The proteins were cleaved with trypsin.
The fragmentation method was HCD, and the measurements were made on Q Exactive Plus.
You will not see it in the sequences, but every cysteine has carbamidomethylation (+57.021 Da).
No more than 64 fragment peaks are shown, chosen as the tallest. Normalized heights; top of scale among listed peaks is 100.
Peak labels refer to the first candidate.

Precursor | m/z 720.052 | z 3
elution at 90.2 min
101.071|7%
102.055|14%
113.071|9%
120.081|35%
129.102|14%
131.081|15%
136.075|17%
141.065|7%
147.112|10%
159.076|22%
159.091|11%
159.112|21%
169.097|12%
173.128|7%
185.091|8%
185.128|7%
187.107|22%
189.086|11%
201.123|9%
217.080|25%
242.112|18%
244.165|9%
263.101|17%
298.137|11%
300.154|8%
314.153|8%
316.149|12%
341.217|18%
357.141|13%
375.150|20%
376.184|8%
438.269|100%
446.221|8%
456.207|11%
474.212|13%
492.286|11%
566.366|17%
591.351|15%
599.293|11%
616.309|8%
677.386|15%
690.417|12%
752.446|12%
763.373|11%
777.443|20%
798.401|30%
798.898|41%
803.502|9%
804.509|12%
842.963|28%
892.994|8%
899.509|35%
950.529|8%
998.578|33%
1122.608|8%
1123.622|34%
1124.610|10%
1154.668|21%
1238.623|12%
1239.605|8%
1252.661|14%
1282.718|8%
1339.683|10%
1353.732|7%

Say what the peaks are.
[(101.071, "imm(Q)"), (120.081, "imm(F)"), (129.102, "y(1)-H2O"), (131.081, "a(2)"), (141.065, "b(2)-H2O"), (147.112, "y(1)"), (159.076, "b(2)"), (159.091, "imm(W)"), (173.128, "SL-CO internal"), (185.128, "LA internal"), (189.086, "TD-CO internal"), (201.123, "SL internal"), (217.080, "TD internal"), (242.112, "b(3)-H2O"), (244.165, "y(2)"), (298.137, "TDV-H2O internal"), (316.149, "TDV internal"), (341.217, "y(3)"), (357.141, "b(4)-H2O"), (375.150, "b(4)"), (438.269, "y(4)"), (456.207, "b(5)-H2O"), (566.366, "y(5)"), (677.386, "y(12)++"), (752.446, "y(6)"), (777.443, "y(14)++"), (842.963, "y(15)++"), (899.509, "y(7)"), (998.578, "y(8)"), (1154.668, "y(10)"), (1282.718, "y(11)")]

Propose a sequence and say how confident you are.
GTTDVMSLAQGVVFWKPPPK
Reliability: confident, 99%

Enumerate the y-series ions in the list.
y1, y2, y3, y4, y5, y6, y7, y8, y10, y11, y12, y14 and y15.

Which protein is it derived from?
Aminotransferase class I/classII large domain-containing protein (AXG93_1508s1070, A0A176WCJ0), residues 81 to 100.

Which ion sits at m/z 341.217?
m/z 341.217 is due to y(3), that is, the last 3 residues (PPK), charge 1+.